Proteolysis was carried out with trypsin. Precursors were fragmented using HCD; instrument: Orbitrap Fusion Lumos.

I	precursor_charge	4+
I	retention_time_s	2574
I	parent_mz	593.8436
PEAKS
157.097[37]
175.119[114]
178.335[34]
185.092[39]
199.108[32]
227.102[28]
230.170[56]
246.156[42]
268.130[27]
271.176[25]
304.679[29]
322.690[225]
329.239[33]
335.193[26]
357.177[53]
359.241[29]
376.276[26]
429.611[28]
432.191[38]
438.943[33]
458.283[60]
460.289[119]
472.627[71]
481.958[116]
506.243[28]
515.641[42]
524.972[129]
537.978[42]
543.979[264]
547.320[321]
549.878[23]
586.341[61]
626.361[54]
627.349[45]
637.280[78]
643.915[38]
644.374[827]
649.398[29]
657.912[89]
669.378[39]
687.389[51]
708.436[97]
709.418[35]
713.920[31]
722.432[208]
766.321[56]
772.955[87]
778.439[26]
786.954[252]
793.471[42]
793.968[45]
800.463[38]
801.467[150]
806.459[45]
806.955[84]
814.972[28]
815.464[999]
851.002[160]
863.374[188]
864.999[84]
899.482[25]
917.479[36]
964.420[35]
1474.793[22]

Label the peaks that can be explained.
int(GV) 157.097; y1 175.119; int(PS) 185.092; intact tag 230.170; y2-NH3 271.176; y6++ 322.690; int(PSTA) 357.177; y3 359.241; b7+++ 438.943; y4 460.289; b8+++ 481.958; b9+++ 524.972; b10+++ 543.979; y5 547.320; b5++ 549.878; y6-H2O 626.361; y6-NH3 627.349; y6 644.374; b7-NH3++ 649.398; b7++ 657.912; b8-NH3++ 713.920; b8++ 722.432; b9-NH3++ 778.439; b9++ 786.954; y8 800.463; b10-H2O++ 806.459; b10-NH3++ 806.955; b10++ 815.464; b11++ 864.999

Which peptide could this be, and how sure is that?
(tmt)-K(tmt)IRLESEEEGVPSTAIR (prob. 0.99)

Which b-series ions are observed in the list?
b5, b7, b8, b9, b10 and b11.

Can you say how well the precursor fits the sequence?
Compared with the calculated m/z (593.8442), the error amounts to -1.0 ppm.